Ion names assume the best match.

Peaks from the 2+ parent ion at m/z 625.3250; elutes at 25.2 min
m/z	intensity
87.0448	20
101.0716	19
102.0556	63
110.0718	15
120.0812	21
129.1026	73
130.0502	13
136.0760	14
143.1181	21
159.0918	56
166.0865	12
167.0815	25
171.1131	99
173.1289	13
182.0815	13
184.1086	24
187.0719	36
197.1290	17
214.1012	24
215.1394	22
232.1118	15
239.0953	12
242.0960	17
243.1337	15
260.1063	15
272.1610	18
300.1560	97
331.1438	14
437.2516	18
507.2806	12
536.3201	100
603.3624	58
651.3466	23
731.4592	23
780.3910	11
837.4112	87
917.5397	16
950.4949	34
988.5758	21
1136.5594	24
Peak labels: y1 (182.0815); y3 (437.2516); y4 (536.3201); y5 (651.3466); y6 (780.3910); y7 (837.4112); y8 (950.4949); y10 (1136.5594); b2 (171.1131); b3 (300.1560); a2 (143.1181); a3 (272.1610); int. GE (187.0719); int. EL-CO (215.1394); int. EL (243.1337); immonium E (102.0556); immonium Y (136.0760)
Peptide candidates:
  LGELGEDVRVY | 99%
Mods: none; Calculated monoisotopic mass: 1248.6350 Da; Precursor error: +0.3 ppm; Intensity explained: 56%; Bond coverage: 9 of 10; From protein: Aminodeoxychorismate synthase, subunit II (pabA, A0A0K2GDM0); Organism: Nitrospira moscoviensis; Neutral mass: 1248.635 Da
Likely co-fragmented peptide: QMAWKPRLAF/2 at m/z 624.34, with y1 (166.0865); b2 (260.1063); b3 (331.1438); y5 (603.3624); y6 (731.4592); y7 (917.5397); y8 (988.5758)

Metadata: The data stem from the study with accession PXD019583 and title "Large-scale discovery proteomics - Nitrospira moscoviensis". Organism(s): Nitrospira moscoviensis. The sample: strain: M-1; genome: NZ_CP011801.1; material: cells; medium: NOB mineral salts medium with nitrite; setting: membrane bioreactor, steady state; extract: membrane protein fraction (DDM solubilised). Digestion of the proteins employed chymotrypsin. The instrument used was Q Exactive.